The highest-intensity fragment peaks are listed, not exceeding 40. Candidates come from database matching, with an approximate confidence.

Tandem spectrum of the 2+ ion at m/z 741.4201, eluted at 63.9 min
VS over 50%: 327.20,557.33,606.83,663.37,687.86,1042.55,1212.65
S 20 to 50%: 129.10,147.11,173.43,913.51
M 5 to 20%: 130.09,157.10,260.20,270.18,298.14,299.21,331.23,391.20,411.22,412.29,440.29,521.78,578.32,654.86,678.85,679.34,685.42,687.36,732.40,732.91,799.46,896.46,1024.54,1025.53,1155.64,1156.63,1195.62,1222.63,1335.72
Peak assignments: 147.11 = y1 +K, 260.20 = y2 +I, 331.23 = y3 +A, 557.33 = y5 +PE, 685.42 = y6 +K, 799.46 = y7 +N, 913.51 = y8 +N, 1042.55 = y9 +E, 521.78 = y9++, 1155.64 = y10 +I, 578.32 = y10++, 1212.65 = y11 +G, 606.83 = y11++, 663.37 = y12++ +I, 157.10 = b2 +GV, 270.18 = b3 +I, 327.20 = b4 +G, 440.29 = b5 +I, 1222.63 = b12, 1335.72 = b13 +I, 130.09 = y1-NH3, 1024.54 = y9-H2O, 1025.53 = y9-NH3, 1195.62 = y11-NH3, 654.86 = y12-NH3++, 129.10 = a2, 299.21 = a4, 412.29 = a5, 732.91 = precursor-NH3++, 298.14 = int. PEA, 411.22 = int. PEAI
Shortlist: {"GVIGIENNKPEAIK": "99%"}
PTMs: none
Calculated mass: 1480.8249 Da
Mass error: +0.5 ppm
Bond coverage: 11 of 13

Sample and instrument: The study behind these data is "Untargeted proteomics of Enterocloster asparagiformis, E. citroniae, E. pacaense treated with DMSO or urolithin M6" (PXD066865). Study of urolithin metabolism by gut Enterocloster species. Cultures of E. asparagiformis, E. citroniae and E. pacaense were treated with urolithin M6 or DMSO vehicle, and untargeted proteomics was used to find proteins induced by the urolithin, leading to a 10-hydroxy urolithin dehydroxylase operon (uxd). The sample: material: cell lysate; treatment: vehicle (DMSO); time: 4 h. Protease used: trypsin. Run on Orbitrap Fusion.